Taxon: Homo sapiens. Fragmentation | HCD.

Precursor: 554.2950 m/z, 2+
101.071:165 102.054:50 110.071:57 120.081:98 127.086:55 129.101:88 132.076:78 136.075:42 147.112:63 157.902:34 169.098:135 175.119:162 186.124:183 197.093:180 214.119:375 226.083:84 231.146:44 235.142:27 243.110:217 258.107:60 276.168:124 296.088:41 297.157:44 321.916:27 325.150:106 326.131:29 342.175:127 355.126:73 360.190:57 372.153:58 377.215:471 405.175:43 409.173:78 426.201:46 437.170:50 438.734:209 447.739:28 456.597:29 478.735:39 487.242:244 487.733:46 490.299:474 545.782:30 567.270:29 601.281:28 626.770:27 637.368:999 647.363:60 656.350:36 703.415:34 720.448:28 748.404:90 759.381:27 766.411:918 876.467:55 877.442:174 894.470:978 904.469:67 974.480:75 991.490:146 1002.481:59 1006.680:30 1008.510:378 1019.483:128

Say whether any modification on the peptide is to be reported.
None.

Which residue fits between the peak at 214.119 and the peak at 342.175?
Taking the difference yields 128.056, in agreement with glutamine (Q), residue mass 128.059.

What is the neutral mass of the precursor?
The neutral mass is 1106.575 Da, from (m/z − 1.00728) × 2.

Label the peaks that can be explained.
101.071 (immonium Q) | 102.054 (immonium E) | 120.081 (immonium F) | 175.119 (y1) | 186.124 (a2) | 197.093 (b2-NH3) | 214.119 (b2) | 243.110 (NQ internal) | 258.107 (QE internal) | 276.168 (y2) | 325.150 (b3-NH3) | 342.175 (b3) | 360.190 (y3-NH3) | 372.153 (NQE internal) | 377.215 (y3) | 405.175 (QEF internal) | 438.734 (y7-H2O(2+)) | 447.739 (y7(2+)) | 490.299 (y4) | 545.782 (prec-NH3(2+)) | 637.368 (y5) | 748.404 (y6-H2O) | 766.411 (y6) | 876.467 (y7-H2O) | 877.442 (y7-NH3) | 894.470 (y7) | 991.490 (y8-NH3) | 1008.510 (y8)

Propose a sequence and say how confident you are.
VNQEFLTTR
Confidence in the match: 99%
Close rivals: none